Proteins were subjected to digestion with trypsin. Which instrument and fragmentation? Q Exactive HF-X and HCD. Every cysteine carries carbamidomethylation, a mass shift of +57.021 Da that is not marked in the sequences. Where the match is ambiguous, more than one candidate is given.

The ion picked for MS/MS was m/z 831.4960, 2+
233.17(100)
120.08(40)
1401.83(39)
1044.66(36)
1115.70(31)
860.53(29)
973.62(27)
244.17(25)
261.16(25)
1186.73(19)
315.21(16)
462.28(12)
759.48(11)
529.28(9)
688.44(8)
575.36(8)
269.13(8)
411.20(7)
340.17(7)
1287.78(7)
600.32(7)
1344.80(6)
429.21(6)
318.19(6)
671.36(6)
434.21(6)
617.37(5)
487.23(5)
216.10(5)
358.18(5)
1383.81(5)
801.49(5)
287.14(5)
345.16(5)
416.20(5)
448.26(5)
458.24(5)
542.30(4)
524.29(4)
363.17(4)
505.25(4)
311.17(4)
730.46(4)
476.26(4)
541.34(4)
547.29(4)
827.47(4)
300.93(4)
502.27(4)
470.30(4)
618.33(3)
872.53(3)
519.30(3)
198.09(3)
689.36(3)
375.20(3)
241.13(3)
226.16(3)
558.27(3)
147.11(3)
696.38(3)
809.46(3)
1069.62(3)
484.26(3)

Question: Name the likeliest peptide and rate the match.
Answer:
1) FIGGTAAAITALLFAPK - very high, 99%

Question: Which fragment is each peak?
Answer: a2 (233.17); imm. F (120.08); y15 (1401.83); y10 (1044.66); y11 (1115.70); y8 (860.53); y9 (973.62); y2 (244.17); b2 (261.16); y12 (1186.73); y3 (315.21); y4 (462.28); y7 (759.48); b6-H2O (529.28); y5 (575.36); y13 (1287.78); b7-H2O (600.32); y14 (1344.80); b3 (318.19); b8-H2O (671.36); internal-GGT (216.10); y15-H2O (1383.81); internal-GGTA (287.14); a5 (448.26); b5-H2O (458.24); b5 (476.26); b6 (547.29); b7 (618.33); a6 (519.30); internal-GGT-H2O (198.09); b4 (375.20); y2-H2O (226.16); y1 (147.11); b12-H2O (1069.62)

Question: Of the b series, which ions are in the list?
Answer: b2, b3, b4, b5, b6 and b7.

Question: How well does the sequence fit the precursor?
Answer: The deviation from the calculated m/z of 831.4849 is +13.4 ppm.